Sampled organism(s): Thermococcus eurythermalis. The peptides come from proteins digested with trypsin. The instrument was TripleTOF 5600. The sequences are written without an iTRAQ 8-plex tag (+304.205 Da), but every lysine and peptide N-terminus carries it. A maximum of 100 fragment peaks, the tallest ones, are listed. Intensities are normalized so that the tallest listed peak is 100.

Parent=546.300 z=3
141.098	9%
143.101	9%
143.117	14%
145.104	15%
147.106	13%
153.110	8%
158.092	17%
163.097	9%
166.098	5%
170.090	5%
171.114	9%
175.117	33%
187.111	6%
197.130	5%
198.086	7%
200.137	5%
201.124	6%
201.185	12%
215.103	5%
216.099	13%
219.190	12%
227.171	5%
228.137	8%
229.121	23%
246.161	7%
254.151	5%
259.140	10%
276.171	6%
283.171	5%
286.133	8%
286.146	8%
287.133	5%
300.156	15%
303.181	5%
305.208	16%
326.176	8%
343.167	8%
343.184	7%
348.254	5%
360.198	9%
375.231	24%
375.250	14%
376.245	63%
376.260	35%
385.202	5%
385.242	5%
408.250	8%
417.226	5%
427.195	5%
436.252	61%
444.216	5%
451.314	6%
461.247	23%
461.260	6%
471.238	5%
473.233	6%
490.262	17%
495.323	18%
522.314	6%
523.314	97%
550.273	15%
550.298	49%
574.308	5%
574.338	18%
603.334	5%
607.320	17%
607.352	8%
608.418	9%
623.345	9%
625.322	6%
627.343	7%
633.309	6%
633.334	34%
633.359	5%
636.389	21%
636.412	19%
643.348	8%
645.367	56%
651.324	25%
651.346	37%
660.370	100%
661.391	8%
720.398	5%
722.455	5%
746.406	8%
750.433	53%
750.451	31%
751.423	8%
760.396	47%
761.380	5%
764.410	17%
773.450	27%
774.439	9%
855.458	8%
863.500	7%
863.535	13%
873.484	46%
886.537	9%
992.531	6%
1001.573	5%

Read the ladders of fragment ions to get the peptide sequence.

In neutral form, the 3+ precursor at m/z 546.300 has a mass of 1635.878 Da.

Series: y; read from: C-terminus; start: water plus a proton (19.018):
y1 175.117: +156.099 = R
y2 246.161: +71.044 = A
y3 360.198: +114.037 = N
y4 461.247: +101.049 = T
y5 574.338: +113.091 = L/I
y6 645.367: +71.029 = A
y7 760.396: +115.029 = D
y8 873.484: +113.088 = L/I
Spacing between the final y ion and MH+: 763.40 = residues left unassigned

The b series is read from the N-terminus and starts from a proton (1.007):
b1 436.252: +435.245 = M with the terminal +304.21
b2 550.298: +114.046 = N
b3 651.346: +101.048 = T
b ion 992.531: +341.185 = residues left unassigned

b 651.346 plus y 873.484 differs from the neutral mass plus two protons by 113.06 = L/I

The assignment is MNTILDALTNAR, and calculation gives its mass as 1635.892 Da. The mass differences alone cannot distinguish L from I.

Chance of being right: 99%
Fragment ions:
175.12 → y1
246.16 → y2
360.20 → y3
461.25 → y4
574.34 → y5
645.37 → y6
760.40 → y7
873.48 → y8
436.25 → b1
550.30 → b2
651.35 → b3
992.53 → b6
158.09 → y1-NH3
343.17 → y3-NH3
444.22 → y4-NH3
855.46 → y8-H2O
633.33 → b3-H2O
746.41 → b4-H2O
623.35 → a3
300.16 → int(LDA)
Further peaks fit a co-eluting peptide: AFINLLGIDVTR/3 at m/z 545.99, with y4 490.26, y6 660.37, y7 773.45, b5 863.54, y8 886.54